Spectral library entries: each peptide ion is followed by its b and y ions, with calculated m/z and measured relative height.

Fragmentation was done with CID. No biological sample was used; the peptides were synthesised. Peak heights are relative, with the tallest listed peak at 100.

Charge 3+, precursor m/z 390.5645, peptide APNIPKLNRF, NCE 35
169.097	5	b2
275.161	5	y4²⁺
339.208	2	y5²⁺
436.230	5	y3
444.277	12	y7²⁺
493.277	5	b5
501.298	100	y8²⁺
549.314	56	y4
774.462	5	y6

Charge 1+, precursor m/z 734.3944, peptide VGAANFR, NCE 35
228.134	13	b3
299.171	21	b4
322.187	63	y2
413.214	100	b5
436.230	26	y3
507.267	32	y4
560.283	82	b6
578.305	58	y5
635.326	32	y6

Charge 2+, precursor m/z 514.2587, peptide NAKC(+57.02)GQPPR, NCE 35
175.119	40	y1
186.087	2	b2
249.145	1	y4²⁺
272.172	4	y2
314.182	6	b3
357.671	3	y6²⁺
369.224	56	y3
378.677	1	b7²⁺
421.719	58	y7²⁺
427.203	3	b8²⁺
457.237	26	y8²⁺
474.213	23	b4
497.283	26	y4
531.234	2	b5
554.305	34	y5
659.293	22	b6
714.335	100	y6
756.346	4	b7
842.430	15	y7
853.398	75	b8
913.467	1	y8

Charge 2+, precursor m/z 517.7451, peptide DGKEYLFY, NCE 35
182.081	44	y1
301.151	1	b3
329.150	38	y2
427.208	18	b7²⁺
430.193	2	b4
442.234	6	y3
460.232	2	y7²⁺
593.257	8	b5
605.297	2	y4
706.341	46	b6
734.340	2	y5
853.409	100	b7
862.435	1	y6

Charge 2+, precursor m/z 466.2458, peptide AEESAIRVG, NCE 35
175.108	21	y2
201.087	62	b2
330.130	27	b3
331.209	80	y3
366.206	18	y7²⁺
379.196	41	b7²⁺
417.162	14	b4
428.730	59	b8²⁺
430.727	6	y8²⁺
444.293	100	y4
488.199	44	b5
515.330	32	y5
601.283	31	b6
602.362	73	y6
731.405	97	y7
757.384	57	b7

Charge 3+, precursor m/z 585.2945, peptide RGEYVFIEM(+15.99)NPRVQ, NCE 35
172.090	2	b3²⁺
246.145	11	y2
250.153	9	y4²⁺
307.174	4	y5²⁺
376.690	13	b6²⁺
380.692	40	y6²⁺
402.246	11	y3
433.232	31	b7²⁺
445.213	20	y7²⁺
497.753	42	b8²⁺
499.299	84	y4
501.755	24	y8²⁺
506.236	4	b4
571.271	49	b9²⁺
575.290	13	y9²⁺
605.304	51	b5
613.342	47	y5
628.292	64	b10²⁺
676.819	13	b11²⁺
752.373	87	b6
754.869	71	b12²⁺
760.377	44	y6
804.404	100	b13²⁺
865.457	44	b7
889.420	29	y7
994.499	16	b8
1002.504	7	y8
1141.535	4	b9
1255.578	2	b10

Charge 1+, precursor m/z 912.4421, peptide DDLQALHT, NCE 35
257.124	2	y2
344.145	2	b3
370.208	5	y3
441.246	4	y4
472.204	4	b4
543.241	11	b5
569.304	5	y5
656.325	23	b6
682.388	21	y6
793.384	100	b7
797.415	18	y7

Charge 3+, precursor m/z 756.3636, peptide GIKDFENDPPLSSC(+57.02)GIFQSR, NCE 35
262.151	8	y2
269.143	1	y4²⁺
299.208	1	b3
354.195	1	y6²⁺
390.210	9	y3
414.235	1	b4
434.211	5	y7²⁺
460.211	2	b8²⁺
477.727	4	y8²⁺
508.738	3	b9²⁺
521.243	7	y9²⁺
537.278	53	y4
557.264	5	b10²⁺
561.303	5	b5
613.806	34	b11²⁺
626.311	11	y11²⁺
650.362	10	y5
657.322	18	b12²⁺
674.838	100	y12²⁺
690.346	10	b6
700.838	10	b13²⁺
707.383	37	y6
732.351	11	y13²⁺
780.854	14	b14²⁺
789.372	6	y14²⁺
804.389	6	b7
809.364	9	b15²⁺
853.894	5	y15²⁺
865.906	52	b16²⁺
867.414	21	y7
919.416	66	b8
927.428	5	y16²⁺
939.441	19	b17²⁺
954.446	26	y8
984.941	5	y17²⁺
1003.470	22	b18²⁺
1016.468	5	b9
1041.478	38	y9
1046.986	9	b19²⁺
1048.989	6	y18²⁺
1105.531	1	y19²⁺
1113.521	1	b10
1154.562	4	y10
1226.605	13	b11
1251.615	5	y11
1313.637	3	b12
1348.668	2	y12
1400.669	2	b13

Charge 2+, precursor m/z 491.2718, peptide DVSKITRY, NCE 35
182.081	2	y1
215.103	12	b2
302.135	5	b3
338.182	5	y2
340.708	15	y5²⁺
384.224	96	y6²⁺
400.735	28	b7²⁺
430.230	6	b4
433.758	56	y7²⁺
439.230	48	y3
543.314	9	b5
552.314	100	y4
644.361	2	b6
680.409	21	y5
767.441	48	y6
800.462	3	b7

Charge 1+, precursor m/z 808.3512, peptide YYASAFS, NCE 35
253.118	3	y2
327.134	8	b2
398.171	8	b3
411.187	6	y4
482.225	10	y5
485.203	10	b4
556.240	71	b5
645.288	2	y6
703.309	100	b6

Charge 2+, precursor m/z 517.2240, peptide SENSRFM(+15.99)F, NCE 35
166.086	14	y1
217.082	28	b2
313.122	15	y2
331.125	4	b3
352.165	6	y5²⁺
361.167	3	b6²⁺
409.187	15	y6²⁺
418.157	5	b4
434.685	100	b7²⁺
460.190	55	y3
473.708	9	y7²⁺
574.258	42	b5
616.291	10	y4
703.323	22	y5
721.326	25	b6
817.366	91	y6
868.362	36	b7

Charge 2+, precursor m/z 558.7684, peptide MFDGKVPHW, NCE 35
205.097	56	y1
279.116	11	b2
342.156	11	y2
394.143	11	b3
419.714	33	y7²⁺
439.209	44	y3
456.723	100	b8²⁺
493.248	33	y8²⁺
538.277	11	y4
678.328	22	b6
723.394	22	y6
838.421	56	y7
912.440	78	b8

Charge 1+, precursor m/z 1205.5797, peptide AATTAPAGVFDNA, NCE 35
416.214	1	b5
584.304	4	b7
622.283	3	y6
641.325	1	b8
740.394	8	b9
790.373	100	y8
861.410	26	y9
887.462	4	b10
962.458	8	y10
1002.489	11	b11
1063.505	11	y11
1116.532	12	b12
1134.543	2	y12

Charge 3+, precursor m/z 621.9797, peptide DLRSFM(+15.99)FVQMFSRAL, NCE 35
203.139	4	y2
229.118	16	b2
359.240	10	y3
362.694	7	y6²⁺
383.681	3	b6²⁺
385.219	1	b3
426.723	16	y7²⁺
446.272	19	y4
457.215	22	b7²⁺
472.251	6	b4
476.258	7	y8²⁺
506.750	75	b8²⁺
549.792	18	y9²⁺
570.779	40	b9²⁺
593.341	79	y5
636.299	37	b10²⁺
696.844	6	y11²⁺
709.833	25	b11²⁺
724.381	28	y6
740.360	7	y12²⁺
753.349	30	b12²⁺
766.355	7	b6
818.410	10	y13²⁺
831.400	100	b13²⁺
852.440	34	y7
866.919	88	b14²⁺
874.952	1	y14²⁺
913.424	10	b7
1012.492	10	b8
1140.551	3	b9